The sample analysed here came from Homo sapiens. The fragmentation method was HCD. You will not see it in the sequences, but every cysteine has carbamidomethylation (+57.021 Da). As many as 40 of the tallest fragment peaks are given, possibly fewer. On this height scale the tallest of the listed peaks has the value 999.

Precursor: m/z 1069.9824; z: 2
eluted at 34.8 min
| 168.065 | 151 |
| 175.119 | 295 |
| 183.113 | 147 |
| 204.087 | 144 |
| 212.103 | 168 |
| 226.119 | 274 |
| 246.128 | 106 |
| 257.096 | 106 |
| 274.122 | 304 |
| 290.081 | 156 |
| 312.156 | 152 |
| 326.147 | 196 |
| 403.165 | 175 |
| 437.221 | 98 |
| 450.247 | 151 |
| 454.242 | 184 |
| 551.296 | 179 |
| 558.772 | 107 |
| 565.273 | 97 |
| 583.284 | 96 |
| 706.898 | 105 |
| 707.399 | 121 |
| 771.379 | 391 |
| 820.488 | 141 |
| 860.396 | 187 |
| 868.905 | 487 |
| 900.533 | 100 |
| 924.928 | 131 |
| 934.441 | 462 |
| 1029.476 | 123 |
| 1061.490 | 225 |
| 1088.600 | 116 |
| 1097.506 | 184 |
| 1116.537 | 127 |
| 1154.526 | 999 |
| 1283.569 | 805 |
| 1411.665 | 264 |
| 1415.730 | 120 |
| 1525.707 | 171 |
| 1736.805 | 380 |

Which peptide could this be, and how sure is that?
LCEPNNKEGYYGYTGAFR
Confidence: 0.99

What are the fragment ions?
175.119 y1+
450.247 y4+
551.296 y5+
771.379 y7+
934.441 y8+
1097.506 y9+
1154.526 y10+
1283.569 y11+
1411.665 y12+
1525.707 y13+
1736.805 y15+
868.905 y15++
274.122 b2+
403.165 b3+
860.396 y15-NH3++
246.128 a2+
212.103 internal PN
290.081 internal CE
326.147 internal PNN
454.242 internal PNNK
583.284 internal PNNKE

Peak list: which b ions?
b2 and b3.

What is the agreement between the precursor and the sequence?
Theory gives m/z 1069.9836; the error is then -1.2 ppm.

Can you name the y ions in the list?
y1, y4, y5, y7, y8, y9, y10, y11, y12, y13 and y15.

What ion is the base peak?
Peak m/z 1154.526 -> y10+: the last 10 residues (GYYGYTGAFR), charge 1+.